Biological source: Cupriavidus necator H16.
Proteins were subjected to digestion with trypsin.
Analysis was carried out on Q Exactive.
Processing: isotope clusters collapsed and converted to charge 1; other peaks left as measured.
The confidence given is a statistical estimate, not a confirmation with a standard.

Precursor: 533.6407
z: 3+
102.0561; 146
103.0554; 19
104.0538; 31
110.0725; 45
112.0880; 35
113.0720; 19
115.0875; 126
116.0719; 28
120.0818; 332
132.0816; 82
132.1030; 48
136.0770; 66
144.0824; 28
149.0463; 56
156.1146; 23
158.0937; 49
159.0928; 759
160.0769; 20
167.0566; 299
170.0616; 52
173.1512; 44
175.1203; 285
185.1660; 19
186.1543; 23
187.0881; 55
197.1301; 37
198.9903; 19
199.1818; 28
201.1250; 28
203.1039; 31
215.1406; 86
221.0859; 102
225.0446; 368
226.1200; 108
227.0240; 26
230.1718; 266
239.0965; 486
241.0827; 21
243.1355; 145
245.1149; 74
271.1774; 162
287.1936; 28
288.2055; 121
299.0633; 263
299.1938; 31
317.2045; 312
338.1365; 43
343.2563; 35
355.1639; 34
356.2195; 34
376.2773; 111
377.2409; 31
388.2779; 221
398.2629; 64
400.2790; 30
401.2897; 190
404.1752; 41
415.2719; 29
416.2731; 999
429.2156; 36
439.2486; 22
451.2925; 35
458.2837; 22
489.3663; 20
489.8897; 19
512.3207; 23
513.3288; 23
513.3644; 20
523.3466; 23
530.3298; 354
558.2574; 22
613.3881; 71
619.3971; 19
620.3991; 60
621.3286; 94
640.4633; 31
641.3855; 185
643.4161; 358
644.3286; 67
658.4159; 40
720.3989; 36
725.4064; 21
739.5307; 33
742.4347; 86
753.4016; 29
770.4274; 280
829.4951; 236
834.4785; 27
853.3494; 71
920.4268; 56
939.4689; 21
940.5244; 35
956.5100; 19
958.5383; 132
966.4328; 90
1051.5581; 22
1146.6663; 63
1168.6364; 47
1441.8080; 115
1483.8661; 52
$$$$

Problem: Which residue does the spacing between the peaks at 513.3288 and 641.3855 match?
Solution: The two peaks differ by 128.0567; this matches glutamine (Q), residue mass 128.0586.

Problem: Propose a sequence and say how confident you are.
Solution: [TMT6plex]-SVPQEWLEIIR (near certain, 99%)

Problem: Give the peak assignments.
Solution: Imm-E = 102.0561; Imm-R-NH3 = 112.0880; y1-NH3+ = 158.0937; Imm-W = 159.0928; y1+ = 175.1203; internal VP = 197.1301; internal LE-CO = 215.1406; internal PQ = 226.1200; intact tag = 230.1718; internal LE = 243.1355; y2-NH3+ = 271.1774; y2+ = 288.2055; b1+ = 317.2045; internal PQE = 355.1639; internal LEI = 356.2195; a2+ = 388.2779; b2-H2O+ = 398.2629; y3+ = 401.2897; b2+ = 416.2731; internal EWL = 429.2156; y4-H2O+ = 512.3207; b3+ = 513.3288; y4+ = 530.3298; internal EWLE = 558.2574; a4+ = 613.3881; b4+ = 641.3855; y5+ = 643.4161; a5+ = 742.4347; b5-NH3+ = 753.4016; b5+ = 770.4274; y6+ = 829.4951; y7-H2O+ = 940.5244; b6+ = 956.5100; y7+ = 958.5383

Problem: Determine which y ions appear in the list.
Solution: y1, y2, y3, y4, y5, y6 and y7.

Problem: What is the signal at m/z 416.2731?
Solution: The signal at m/z 416.2731 corresponds to b2+, namely the first 2 residues (SV), charge 1+.